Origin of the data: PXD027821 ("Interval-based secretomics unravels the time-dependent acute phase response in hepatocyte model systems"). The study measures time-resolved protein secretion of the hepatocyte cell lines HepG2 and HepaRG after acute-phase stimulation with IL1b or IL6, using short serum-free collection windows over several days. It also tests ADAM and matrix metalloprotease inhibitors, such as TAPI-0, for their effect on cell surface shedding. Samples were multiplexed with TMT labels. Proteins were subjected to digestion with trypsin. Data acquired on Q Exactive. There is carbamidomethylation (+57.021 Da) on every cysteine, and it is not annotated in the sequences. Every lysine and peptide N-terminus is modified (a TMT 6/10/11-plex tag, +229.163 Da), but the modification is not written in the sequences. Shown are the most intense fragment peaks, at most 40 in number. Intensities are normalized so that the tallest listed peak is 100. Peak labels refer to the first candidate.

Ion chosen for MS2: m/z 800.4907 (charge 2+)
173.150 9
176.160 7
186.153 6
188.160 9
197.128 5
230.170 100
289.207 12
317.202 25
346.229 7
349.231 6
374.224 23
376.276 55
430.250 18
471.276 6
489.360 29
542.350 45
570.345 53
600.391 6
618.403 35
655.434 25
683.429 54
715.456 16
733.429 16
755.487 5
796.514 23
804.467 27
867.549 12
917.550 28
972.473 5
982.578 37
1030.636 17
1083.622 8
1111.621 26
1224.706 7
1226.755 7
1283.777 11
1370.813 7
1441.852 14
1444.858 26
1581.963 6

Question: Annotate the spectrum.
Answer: 197.128 int PV | 230.170 cleaved tag | 289.207 a1+ | 317.202 b1+ | 346.229 a2+ | 374.224 b2+ | 376.276 y1+ | 471.276 b3+ | 489.360 y2+ | 542.350 a4+ | 570.345 b4+ | 600.391 y3-H2O+ | 618.403 y3+ | 655.434 a5+ | 683.429 b5+ | 733.429 y4+ | 796.514 b6+ | 804.467 y5+ | 867.549 b7+ | 917.550 y6+ | 982.578 b8+ | 1030.636 y7+ | 1083.622 a9+ | 1111.621 b9+ | 1224.706 b10+ | 1226.755 y9+ | 1283.777 y10+

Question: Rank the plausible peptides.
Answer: SGPVILADEIK, probability 99%

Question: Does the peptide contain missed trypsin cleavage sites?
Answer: Missed cleavages: none.

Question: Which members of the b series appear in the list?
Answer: b1, b2, b3, b4, b5, b6, b7, b8, b9 and b10.

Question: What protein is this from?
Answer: Arfaptin-1 (ARFIP1, P53367), residues 108 to 118.

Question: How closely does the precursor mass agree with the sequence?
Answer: Calc. m/z 800.4897, error +1.2 ppm.